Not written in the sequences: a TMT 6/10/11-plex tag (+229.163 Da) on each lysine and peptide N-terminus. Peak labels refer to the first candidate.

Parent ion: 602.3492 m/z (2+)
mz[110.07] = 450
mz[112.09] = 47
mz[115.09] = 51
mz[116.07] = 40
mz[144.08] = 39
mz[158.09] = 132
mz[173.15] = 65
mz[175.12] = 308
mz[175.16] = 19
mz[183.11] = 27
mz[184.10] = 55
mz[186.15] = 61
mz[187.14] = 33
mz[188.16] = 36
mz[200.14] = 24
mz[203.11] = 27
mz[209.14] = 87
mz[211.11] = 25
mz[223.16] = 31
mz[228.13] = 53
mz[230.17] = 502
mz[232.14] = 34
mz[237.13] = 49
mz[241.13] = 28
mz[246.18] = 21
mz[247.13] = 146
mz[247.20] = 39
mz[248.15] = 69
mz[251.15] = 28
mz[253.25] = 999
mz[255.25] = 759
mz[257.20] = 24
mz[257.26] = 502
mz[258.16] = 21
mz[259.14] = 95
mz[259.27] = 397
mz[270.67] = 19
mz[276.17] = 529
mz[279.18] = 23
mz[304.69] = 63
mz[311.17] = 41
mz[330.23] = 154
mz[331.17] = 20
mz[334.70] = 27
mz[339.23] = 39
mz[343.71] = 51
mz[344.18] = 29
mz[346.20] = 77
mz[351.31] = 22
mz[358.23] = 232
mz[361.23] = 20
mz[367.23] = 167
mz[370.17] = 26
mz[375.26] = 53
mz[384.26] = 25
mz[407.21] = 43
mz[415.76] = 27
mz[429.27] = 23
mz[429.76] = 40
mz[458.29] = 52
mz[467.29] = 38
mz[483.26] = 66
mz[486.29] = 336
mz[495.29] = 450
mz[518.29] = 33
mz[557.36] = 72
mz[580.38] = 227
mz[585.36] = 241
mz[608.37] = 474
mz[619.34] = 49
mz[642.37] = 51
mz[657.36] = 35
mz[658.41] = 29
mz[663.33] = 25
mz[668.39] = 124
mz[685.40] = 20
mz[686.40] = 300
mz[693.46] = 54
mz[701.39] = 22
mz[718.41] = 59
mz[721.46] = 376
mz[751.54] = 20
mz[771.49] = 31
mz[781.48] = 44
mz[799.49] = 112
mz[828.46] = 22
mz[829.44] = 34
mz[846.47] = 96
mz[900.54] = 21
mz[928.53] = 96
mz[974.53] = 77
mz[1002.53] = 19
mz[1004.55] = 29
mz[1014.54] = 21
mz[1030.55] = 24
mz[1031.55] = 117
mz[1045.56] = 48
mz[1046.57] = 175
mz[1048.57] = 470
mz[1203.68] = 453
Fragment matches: 112.09 immonium R-NH3, 158.09 y1-NH3, 175.12 y1, 230.17 intact tag, 258.16 y2-H2O, 259.14 y2-NH3, 276.17 y2, 330.23 a1, 344.18 TLE internal, 358.23 b1, 458.29 a2, 486.29 b2, 518.29 y4, 557.36 a3, 585.36 b3, 619.34 y5, 658.41 a4, 668.39 b4-H2O, 686.40 b4, 718.41 y6, 771.49 a5, 781.48 b5-H2O, 799.49 b5, 828.46 y7-H2O, 829.44 y7-NH3, 846.47 y7, 900.54 a6, 928.53 b6, 1203.68 precursor
Proposed sequence: QQVTLETR (almost certain, 99%)
Monoisotopic mass: 1202.6822 Da | Error: +1.4 ppm | Explained intensity: 35% | Backbone bonds with an ion: 7 of 7 | Protein: Glucose-6-phosphate isomerase (KIW84_011990, A0A9D5BGD5) | Taxon: Pisum sativum | Precursor neutral mass: 1202.684 Da

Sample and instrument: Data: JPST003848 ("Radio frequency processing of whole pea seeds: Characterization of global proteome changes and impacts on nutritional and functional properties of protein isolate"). Species of origin: Lathyrus oleraceus subsp. oleraceus. Conditions of this sample: material: seed protein isolate. Peptides were produced with trypsin as the protease. Data acquired on Q Exactive.